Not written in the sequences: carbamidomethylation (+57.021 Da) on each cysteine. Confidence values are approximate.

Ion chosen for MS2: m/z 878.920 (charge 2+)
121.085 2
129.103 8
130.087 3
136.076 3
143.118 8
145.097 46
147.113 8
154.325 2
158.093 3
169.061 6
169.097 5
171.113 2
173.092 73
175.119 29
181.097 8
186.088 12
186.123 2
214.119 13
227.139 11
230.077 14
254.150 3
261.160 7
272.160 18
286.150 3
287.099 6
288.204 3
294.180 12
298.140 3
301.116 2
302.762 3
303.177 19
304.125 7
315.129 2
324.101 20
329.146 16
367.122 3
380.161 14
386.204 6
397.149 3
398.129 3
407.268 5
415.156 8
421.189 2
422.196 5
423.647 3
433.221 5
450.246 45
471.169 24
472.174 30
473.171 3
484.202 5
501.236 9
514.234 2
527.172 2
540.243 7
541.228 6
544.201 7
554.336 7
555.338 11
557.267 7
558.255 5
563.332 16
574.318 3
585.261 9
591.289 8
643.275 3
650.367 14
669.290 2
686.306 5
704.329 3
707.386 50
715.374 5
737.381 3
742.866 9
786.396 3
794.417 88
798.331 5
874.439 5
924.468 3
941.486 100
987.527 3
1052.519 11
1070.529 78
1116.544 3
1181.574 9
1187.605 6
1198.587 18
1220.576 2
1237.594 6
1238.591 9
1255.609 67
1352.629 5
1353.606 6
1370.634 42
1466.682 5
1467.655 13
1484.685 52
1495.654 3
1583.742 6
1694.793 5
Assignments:
  147.113 y1
  574.318 y5
  737.381 y6
  874.439 y7
  987.527 y8
  1187.605 y10
  742.866 y13++
  786.396 y14++
  186.088 b2
  129.103 y1-H2O
  130.087 y1-NH3
  169.061 b2-NH3
  704.329 b13-H2O++
  158.093 a2
  136.076 imm Y
Assignment: GQSPAEAELHYLENAK, 55%; else SGNGGGGGGGNNRRQQQR, 5%
Neutral mass: 1755.825 Da

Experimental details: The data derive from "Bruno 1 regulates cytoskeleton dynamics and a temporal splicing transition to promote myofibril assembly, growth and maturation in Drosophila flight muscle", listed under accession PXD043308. Taxonomy: Drosophila melanogaster. Sample details: material: flight muscle. Enzyme used for proteolysis: trypsin. Fragmentation: HCD; instrument: Q Exactive HF.